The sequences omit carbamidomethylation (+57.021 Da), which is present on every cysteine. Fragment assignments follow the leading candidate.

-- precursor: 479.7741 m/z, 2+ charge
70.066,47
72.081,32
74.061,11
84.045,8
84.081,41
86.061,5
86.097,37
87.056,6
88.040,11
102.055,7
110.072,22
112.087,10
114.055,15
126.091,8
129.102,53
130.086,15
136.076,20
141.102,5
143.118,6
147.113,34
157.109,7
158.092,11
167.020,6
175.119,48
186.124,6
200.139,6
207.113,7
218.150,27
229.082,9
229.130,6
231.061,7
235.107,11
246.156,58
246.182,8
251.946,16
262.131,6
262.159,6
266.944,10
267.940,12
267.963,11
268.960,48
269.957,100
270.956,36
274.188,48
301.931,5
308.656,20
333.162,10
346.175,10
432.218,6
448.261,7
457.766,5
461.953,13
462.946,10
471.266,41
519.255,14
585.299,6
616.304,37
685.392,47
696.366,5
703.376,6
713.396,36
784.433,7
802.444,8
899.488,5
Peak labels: 246.156 is y2, 175.119 is y1, 471.266 is prec-NH3^2+, 86.097 is L/I immonium, 713.396 is b6, 72.081 is V immonium, 158.092 is y1-NH3, 74.061 is T immonium, 112.087 is R-NH3 immonium, 84.045 is E-H2O immonium, 802.444 is y7, 102.055 is E immonium, 784.433 is b7, 157.109 is y1-H2O, 229.130 is y2-NH3, 87.056 is N immonium, 703.376 is y6, 696.366 is b6-NH3
Sequence: RVNLTEAR (95%)
Modifications: none
Formula: C39H71N15O13
Precursor error: -2.0 ppm
Explained intensity: 29%
Cleavages seen: 4 of 7
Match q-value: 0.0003
From protein: Paired mesoderm homeobox protein 1 (PRRX1, P54821)
Position in protein: 130-137
Neutral mass: 957.534 Da

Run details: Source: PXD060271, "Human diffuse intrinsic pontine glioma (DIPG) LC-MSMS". The sample was taken from Homo sapiens. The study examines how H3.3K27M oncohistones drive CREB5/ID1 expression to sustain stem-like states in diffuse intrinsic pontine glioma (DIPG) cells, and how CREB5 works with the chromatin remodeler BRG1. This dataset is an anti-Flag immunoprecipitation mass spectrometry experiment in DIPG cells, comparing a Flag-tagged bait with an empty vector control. Protease: trypsin. Data were collected with HCD fragmentation on Q Exactive HF.